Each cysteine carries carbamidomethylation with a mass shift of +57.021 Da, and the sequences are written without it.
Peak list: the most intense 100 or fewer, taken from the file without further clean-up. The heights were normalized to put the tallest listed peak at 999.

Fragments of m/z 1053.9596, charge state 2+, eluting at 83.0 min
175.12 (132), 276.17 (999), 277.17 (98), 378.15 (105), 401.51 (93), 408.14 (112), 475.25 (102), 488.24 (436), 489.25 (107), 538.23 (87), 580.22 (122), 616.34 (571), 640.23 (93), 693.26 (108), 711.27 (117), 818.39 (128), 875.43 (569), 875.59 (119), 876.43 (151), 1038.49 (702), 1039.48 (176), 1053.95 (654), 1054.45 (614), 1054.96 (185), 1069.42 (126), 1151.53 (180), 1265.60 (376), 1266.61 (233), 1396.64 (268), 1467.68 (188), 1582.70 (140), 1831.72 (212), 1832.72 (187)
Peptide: MTYEDAMNLYGSDKPDTR
Confidence in the match: 99%
Molecular formula: C88H135N23O33S2; Precursor mass error: +0.6 ppm; Explained intensity: 88%; Protein match: Aspartate--tRNA(Asp/Asn) ligase (aspS, A0ABM5LZS3); Neutral mass: 2105.905 Da; Residues whose order the peaks leave open: M1-E4, N8-L9, S12-D13, P15-D16
Assigned peaks: 276.17: y2; 1038.49: y9; 1053.95: p 2+; 1054.45: p 2+ 13C; 616.34: y5; 875.43: y8; 488.24: y4; 1265.60: y11; 1396.64: y12; 1266.61: y11 13C; 1831.72: b16; 1467.68: y13; 1832.72: b16 13C; 1054.96: p 2+ 13C2; 876.43: y8 13C; 1582.70: y14; 175.12: y1; 818.39: y7; 1069.42: b9; 711.27: b6; 408.14: int YED; 693.26: b6-H2O; 489.25: y4 13C; 378.15: b3-H2O; 640.23: b5

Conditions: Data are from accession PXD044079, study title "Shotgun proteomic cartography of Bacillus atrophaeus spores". Biological source: Bacillus atrophaeus ATCC 9372. Sample details: strain: ATCC 9372; material: spores; extract: SDS-PAGE single band, trypsin digest. The digest was prepared with trypsin. What were the spectra measured on? Q Exactive HF.